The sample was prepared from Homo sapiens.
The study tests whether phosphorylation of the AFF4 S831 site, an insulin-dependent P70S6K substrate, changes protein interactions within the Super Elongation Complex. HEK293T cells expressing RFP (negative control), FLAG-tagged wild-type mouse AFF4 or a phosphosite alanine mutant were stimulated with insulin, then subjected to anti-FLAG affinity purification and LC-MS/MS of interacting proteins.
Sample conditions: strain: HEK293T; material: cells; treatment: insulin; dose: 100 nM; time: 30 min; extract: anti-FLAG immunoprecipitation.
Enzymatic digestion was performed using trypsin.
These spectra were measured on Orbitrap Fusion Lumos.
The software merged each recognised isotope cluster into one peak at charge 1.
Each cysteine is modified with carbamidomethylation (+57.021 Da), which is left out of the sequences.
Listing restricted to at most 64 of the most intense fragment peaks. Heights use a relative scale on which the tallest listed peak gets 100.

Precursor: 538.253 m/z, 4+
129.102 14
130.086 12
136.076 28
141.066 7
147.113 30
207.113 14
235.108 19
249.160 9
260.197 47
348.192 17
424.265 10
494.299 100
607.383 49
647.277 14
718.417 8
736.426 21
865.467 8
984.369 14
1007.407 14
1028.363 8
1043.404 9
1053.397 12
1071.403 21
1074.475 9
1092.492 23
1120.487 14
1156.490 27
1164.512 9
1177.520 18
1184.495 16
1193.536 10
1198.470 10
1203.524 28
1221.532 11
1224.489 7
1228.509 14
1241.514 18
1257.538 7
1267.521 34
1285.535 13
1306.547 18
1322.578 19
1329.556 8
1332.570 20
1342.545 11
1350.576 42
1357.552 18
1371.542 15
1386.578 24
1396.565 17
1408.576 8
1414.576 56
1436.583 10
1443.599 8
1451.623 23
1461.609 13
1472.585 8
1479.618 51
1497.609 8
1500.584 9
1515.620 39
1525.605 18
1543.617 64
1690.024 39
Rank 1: ADLEM[Oxidation]QIESLTEELAYLK with a calcium ion in place of two protons (+37.947 Da); the site is not settled (90%)
From protein: Keratin, type I cytoskeletal 10 (KRT10, P13645)
Position in protein: 267-284
Taxon: Homo sapiens
Precursor neutral mass: 2148.983 Da
Matched peaks: 129.102 = y1-H2O | 130.086 = y1-NH3 | 136.076 = Y immonium | 147.113 = y1 | 207.113 = internal AY-CO | 235.108 = internal AY | 260.197 = y2 | 348.192 = internal LAY | 494.299 = y4 | 607.383 = y5 | 718.417 = y6-H2O | 736.426 = y6 | 865.467 = y7 | 984.369 = b8 | 1007.407 = b9-CH4SO | 1043.404 = a9 | 1053.397 = b9-H2O | 1071.403 = b9 | 1120.487 = b10-CH4SO | 1156.490 = a10 | 1184.495 = b10 | 1221.532 = b11-CH4SO | 1257.538 = a11 | 1267.521 = b11-H2O | 1285.535 = b11 | 1350.576 = b12-CH4SO | 1386.578 = a12 | 1396.565 = b12-H2O | 1414.576 = b12 | 1479.618 = b13-CH4SO | 1515.620 = a13 | 1525.605 = b13-H2O | 1543.617 = b13